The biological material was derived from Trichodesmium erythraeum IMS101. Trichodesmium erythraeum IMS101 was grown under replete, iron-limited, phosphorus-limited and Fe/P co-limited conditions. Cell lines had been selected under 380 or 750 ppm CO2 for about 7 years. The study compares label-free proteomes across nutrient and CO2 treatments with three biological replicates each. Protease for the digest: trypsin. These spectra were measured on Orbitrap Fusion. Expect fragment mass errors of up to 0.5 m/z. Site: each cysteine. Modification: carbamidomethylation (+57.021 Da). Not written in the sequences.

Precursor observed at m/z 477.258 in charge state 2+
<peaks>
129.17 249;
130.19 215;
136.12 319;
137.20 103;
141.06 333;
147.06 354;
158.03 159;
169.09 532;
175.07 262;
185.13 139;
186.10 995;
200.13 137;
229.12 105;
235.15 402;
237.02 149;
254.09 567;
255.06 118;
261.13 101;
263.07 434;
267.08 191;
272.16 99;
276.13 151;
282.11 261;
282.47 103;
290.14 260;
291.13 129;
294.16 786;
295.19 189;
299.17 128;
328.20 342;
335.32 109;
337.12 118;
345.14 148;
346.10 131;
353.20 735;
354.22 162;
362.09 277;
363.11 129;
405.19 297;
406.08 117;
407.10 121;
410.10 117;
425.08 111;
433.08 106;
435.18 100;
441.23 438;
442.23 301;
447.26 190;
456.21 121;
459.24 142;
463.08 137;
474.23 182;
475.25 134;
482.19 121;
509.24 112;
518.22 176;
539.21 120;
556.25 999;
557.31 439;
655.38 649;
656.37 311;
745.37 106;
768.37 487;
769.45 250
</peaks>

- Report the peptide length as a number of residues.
  Length: 8 residues.

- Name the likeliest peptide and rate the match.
  ANLVDFFK (99%)

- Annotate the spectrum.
  147.06  y1
294.16  y2
441.23  y3
556.25  y4
655.38  y5
328.20  y5 2+
768.37  y6
186.10  b2
299.17  b3
276.13  y2-H2O
539.21  y4-NH3
169.09  b2-NH3
282.11  b3-NH3
158.03  a2
557.31  y4 isotope
656.37  y5 isotope
769.45  y6 isotope

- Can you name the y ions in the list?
  y1, y2, y3, y4, y5 and y6.